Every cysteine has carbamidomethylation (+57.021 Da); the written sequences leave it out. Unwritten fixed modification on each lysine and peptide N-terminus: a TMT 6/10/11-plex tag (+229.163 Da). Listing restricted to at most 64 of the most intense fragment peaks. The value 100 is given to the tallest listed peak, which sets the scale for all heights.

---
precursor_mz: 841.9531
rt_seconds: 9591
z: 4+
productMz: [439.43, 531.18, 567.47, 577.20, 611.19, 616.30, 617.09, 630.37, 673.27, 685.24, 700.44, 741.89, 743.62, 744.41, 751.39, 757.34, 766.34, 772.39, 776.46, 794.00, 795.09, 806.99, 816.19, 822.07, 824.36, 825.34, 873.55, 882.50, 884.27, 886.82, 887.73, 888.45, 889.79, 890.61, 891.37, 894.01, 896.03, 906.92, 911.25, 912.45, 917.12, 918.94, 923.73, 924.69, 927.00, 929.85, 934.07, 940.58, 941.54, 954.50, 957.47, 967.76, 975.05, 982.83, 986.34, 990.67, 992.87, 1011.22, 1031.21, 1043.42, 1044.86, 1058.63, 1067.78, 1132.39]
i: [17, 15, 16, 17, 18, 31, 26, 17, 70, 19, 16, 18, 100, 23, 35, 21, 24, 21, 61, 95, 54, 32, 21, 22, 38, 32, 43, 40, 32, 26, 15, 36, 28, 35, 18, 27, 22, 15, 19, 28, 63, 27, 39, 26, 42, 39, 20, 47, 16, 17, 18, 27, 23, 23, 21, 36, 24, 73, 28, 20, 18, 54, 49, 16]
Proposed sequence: LFGASCPVAVLSSFLTPERLPYQEAVQR
Probability: 90%
Modified residues: only the fixed ones
Mass error: -0.6 ppm
Bond coverage: 6 of 27
Protein match: Alpha-mannosidase 2C1 (MAN2C1, Q9NTJ4)
Location: 35-62
Taxon: Homo sapiens
Annotated peaks: [(990.67, "y8+"), (630.37, "y10++"), (743.62, "y12++"), (967.76, "y16++"), (1011.22, "y17++"), (1067.78, "y18++"), (940.58, "b16++")]

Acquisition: The biological material was derived from Homo sapiens. Experimental condition: fraction: 18. The protease used was trypsin. The instrument in this experiment was Orbitrap Fusion Lumos; ions were fragmented by CID. Expect fragment mass errors of up to 0.5 m/z.